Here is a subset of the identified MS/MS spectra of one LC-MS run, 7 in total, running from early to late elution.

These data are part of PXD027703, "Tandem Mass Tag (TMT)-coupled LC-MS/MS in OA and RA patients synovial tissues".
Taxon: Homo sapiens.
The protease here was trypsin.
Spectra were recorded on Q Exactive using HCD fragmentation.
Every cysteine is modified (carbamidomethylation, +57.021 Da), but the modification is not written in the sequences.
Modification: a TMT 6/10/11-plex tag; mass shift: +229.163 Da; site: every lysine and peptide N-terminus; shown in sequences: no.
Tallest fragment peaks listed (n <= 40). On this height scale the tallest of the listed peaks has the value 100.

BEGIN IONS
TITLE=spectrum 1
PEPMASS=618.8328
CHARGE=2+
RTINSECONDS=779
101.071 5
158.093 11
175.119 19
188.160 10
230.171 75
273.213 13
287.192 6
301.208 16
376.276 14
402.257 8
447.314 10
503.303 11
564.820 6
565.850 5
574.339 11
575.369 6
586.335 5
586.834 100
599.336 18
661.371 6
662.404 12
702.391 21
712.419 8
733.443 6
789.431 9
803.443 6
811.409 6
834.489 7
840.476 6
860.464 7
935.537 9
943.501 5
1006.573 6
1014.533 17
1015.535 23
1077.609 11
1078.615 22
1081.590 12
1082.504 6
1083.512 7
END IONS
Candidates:
#1 GM[Oxidation]TQLQGTR	high, 90%
Chemical formula: C47[13C]4H90N15[15N]O17S; Calculated monoisotopic mass: 1235.6495 Da; Explained intensity: 52%
Interpreted peaks: 101.071 -> immonium Q, 158.093 -> y1-NH3, 175.119 -> y1, 230.171 -> whole tag, 287.192 -> b1, 574.339 -> y5, 586.834 -> precursor-CH4SO^2+, 599.336 -> b4-CH4SO, 702.391 -> y6, 712.419 -> b5-CH4SO, 803.443 -> y7, 840.476 -> b6-CH4SO, 943.501 -> b7-H2O
Looks chimeric with: ATTASQAK [z=2] - 376.276 -> y1, 402.257 -> b2, 447.314 -> y2, 503.303 -> b3, 575.369 -> y3, 661.371 -> b5, 662.404 -> y4, 733.443 -> y5, 789.431 -> b6, 834.489 -> y6, 860.464 -> b7, 935.537 -> y7

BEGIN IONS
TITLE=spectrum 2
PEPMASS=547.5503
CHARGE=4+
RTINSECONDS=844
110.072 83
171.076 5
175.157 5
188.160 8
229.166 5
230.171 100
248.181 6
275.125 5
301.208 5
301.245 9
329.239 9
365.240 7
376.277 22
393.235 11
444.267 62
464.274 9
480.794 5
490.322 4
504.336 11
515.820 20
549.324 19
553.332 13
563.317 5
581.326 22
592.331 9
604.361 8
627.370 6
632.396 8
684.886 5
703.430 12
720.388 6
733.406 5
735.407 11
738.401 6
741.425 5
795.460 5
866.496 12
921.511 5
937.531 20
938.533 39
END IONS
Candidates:
#1 VDHHTDKYENNK	very high, 99%
Chemical formula: C87[13C]12H154N23[15N]3O29; Calculated monoisotopic mass: 2186.1689 Da; Explained intensity: 61%
Interpreted peaks: 110.072 -> immonium H, 230.171 -> whole tag, 275.125 -> int(HH), 301.245 -> a1, 329.239 -> b1, 376.277 -> y1, 444.267 -> b2, 490.322 -> y2, 553.332 -> a3, 563.317 -> b3-H2O, 581.326 -> b3, 604.361 -> y3, 627.370 -> y6^2+, 684.886 -> y7^2+, 733.406 -> y4, 735.407 -> y8^2+

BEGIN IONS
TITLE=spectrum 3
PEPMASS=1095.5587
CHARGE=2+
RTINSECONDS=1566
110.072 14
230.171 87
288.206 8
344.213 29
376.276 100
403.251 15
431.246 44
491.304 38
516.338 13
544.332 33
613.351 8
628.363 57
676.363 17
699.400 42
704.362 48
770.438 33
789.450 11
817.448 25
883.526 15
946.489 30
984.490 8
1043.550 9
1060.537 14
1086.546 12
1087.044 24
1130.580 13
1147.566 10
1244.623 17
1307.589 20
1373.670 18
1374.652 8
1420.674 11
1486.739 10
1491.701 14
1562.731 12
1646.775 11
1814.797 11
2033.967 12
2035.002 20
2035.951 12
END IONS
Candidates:
#1 NSLCIENSCIAAHDK	very high, 99%
Chemical formula: C85[13C]8H154N24[15N]2O30S2; Calculated monoisotopic mass: 2189.0975 Da; Explained intensity: 91%
Interpreted peaks: 110.072 -> immonium H, 230.171 -> whole tag, 344.213 -> b1, 376.276 -> y1, 403.251 -> a2, 431.246 -> b2, 491.304 -> y2, 516.338 -> a3, 544.332 -> b3, 628.363 -> y3, 676.363 -> a4, 699.400 -> y4, 704.362 -> b4, 770.438 -> y5, 789.450 -> a5, 817.448 -> b5, 883.526 -> y6, 946.489 -> b6, 1043.550 -> y7, 1060.537 -> b7, 1086.546 -> precursor-H2O^2+, 1087.044 -> precursor-NH3^2+, 1130.580 -> y8, 1147.566 -> b8, 1244.623 -> y9, 1307.589 -> b9, 1373.670 -> y10, 1420.674 -> b10, 1486.739 -> y11, 1491.701 -> b11, 1562.731 -> b12, 1646.775 -> y12

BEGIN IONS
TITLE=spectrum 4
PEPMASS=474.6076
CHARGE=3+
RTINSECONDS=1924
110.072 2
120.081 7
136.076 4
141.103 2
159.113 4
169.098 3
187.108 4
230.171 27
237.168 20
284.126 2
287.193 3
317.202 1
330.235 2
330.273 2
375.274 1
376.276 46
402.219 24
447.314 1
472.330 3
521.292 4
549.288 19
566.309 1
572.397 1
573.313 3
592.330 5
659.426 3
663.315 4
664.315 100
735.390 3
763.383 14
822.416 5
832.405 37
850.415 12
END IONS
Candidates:
#1 GDFDVSVPK	very high, 99%
Chemical formula: C59[13C]8H106N12[15N]2O19; Calculated monoisotopic mass: 1420.7968 Da; Explained intensity: 91%
Interpreted peaks: 120.081 -> immonium F, 159.113 -> int(VS-CO), 169.098 -> int(VS-H2O), 187.108 -> int(VS), 230.171 -> whole tag, 237.168 -> y2^2+, 287.193 -> b1, 376.276 -> y1, 402.219 -> b2, 521.292 -> a3, 549.288 -> b3, 572.397 -> y3, 659.426 -> y4, 664.315 -> b4, 735.390 -> a5, 763.383 -> b5, 822.416 -> a6, 832.405 -> b6-H2O, 850.415 -> b6

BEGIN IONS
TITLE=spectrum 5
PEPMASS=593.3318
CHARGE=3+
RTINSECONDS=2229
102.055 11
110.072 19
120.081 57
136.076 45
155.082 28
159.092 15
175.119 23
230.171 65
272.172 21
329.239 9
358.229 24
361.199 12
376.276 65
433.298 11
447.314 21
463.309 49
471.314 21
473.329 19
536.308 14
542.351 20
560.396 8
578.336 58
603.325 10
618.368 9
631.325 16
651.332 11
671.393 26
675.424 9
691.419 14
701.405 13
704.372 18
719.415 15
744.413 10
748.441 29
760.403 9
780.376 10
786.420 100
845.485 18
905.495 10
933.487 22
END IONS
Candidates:
#1 QIAEDFPGIDSK	very high, 99%
Chemical formula: C74[13C]8H130N16[15N]2O25; Calculated monoisotopic mass: 1776.9664 Da; Explained intensity: 62%
Interpreted peaks: 102.055 -> immonium E, 120.081 -> immonium F, 155.082 -> int(PG), 230.171 -> whole tag, 358.229 -> b1, 376.276 -> y1, 463.309 -> y2, 471.314 -> b2, 542.351 -> b3, 578.336 -> y3, 671.393 -> b4, 691.419 -> y4, 748.441 -> y5, 786.420 -> b5, 905.495 -> a6, 933.487 -> b6

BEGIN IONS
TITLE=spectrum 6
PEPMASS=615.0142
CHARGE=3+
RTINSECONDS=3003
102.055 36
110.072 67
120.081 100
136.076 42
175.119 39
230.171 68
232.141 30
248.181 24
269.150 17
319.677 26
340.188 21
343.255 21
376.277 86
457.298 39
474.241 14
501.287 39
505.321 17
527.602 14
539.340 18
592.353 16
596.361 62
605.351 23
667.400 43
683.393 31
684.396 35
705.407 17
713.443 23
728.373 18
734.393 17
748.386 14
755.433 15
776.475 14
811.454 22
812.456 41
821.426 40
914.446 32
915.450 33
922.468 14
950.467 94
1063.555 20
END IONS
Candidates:
#1 IFDSEEILAGYK	very high, 99%
Chemical formula: C80[13C]8H137N15[15N]2O25; Calculated monoisotopic mass: 1842.0181 Da; Explained intensity: 50%
Interpreted peaks: 102.055 -> immonium E, 120.081 -> immonium F, 136.076 -> immonium Y, 230.171 -> whole tag, 343.255 -> b1, 376.277 -> y1, 539.340 -> y2, 596.361 -> y3, 605.351 -> b3, 667.400 -> y4, 821.426 -> b5, 922.468 -> a6, 950.467 -> b6, 1063.555 -> b7

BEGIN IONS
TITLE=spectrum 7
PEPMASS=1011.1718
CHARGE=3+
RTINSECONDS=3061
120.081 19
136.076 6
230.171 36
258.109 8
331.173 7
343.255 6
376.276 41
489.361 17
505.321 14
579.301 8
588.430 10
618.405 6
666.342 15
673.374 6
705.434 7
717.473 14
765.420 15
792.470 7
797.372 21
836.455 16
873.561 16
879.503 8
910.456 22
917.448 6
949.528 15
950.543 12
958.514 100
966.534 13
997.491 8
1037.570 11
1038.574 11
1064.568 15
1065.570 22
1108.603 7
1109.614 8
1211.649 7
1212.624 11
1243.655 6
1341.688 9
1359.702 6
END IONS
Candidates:
#1 SFDSMISTNCTEELENAGVEVLK	high, 90%
Chemical formula: C123[13C]8H213N29[15N]2O46S2; Calculated monoisotopic mass: 3030.4931 Da; Explained intensity: 36%
Interpreted peaks: 120.081 -> immonium F, 230.171 -> whole tag, 376.276 -> y1, 489.361 -> y2, 579.301 -> b3, 588.430 -> y3, 717.473 -> y4, 797.372 -> b5, 873.561 -> y6, 910.456 -> b6, 997.491 -> b7